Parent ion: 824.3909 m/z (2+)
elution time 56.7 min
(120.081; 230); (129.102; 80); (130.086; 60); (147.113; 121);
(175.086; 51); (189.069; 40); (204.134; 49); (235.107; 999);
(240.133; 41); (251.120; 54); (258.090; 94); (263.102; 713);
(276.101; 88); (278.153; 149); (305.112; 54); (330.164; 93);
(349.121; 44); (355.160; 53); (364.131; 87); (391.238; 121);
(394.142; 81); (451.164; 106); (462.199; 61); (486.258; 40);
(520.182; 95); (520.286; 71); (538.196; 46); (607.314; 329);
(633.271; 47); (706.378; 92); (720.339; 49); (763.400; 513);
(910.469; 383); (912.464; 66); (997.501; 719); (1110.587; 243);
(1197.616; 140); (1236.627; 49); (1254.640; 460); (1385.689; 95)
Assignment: DFMGSLSFGVSELMK, 0.99
Modified residues: none; Molecular formula: C73H114N16O23S2; Monoisotopic mass: 1646.7684 Da; Intensity explained: 90%; Taxon: Homo sapiens; Observed mass: 1646.767 Da; Order taken from the database: D1-F2, S11-E12
Labelled peaks: immonium F = 120.081, y1-H2O = 129.102, y1-NH3 = 130.086, y1 = 147.113, int(MG) = 189.069, a2 = 235.107, int(MGS-H2O) = 258.090, b2 = 263.102, int(MGS) = 276.101, y2 = 278.153, int(SEL) = 330.164, y3 = 391.238, b3 = 394.142, b4 = 451.164, b5-H2O = 520.182, b5 = 538.196, y5 = 607.314, b6-H2O = 633.271, y6 = 706.378, y7 = 763.400, y8 = 910.469, y9 = 997.501, y10 = 1110.587, y11 = 1197.616, y12-H2O = 1236.627, y12 = 1254.640, y13 = 1385.689

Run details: Sample: Homo sapiens. Fragmentation by HCD.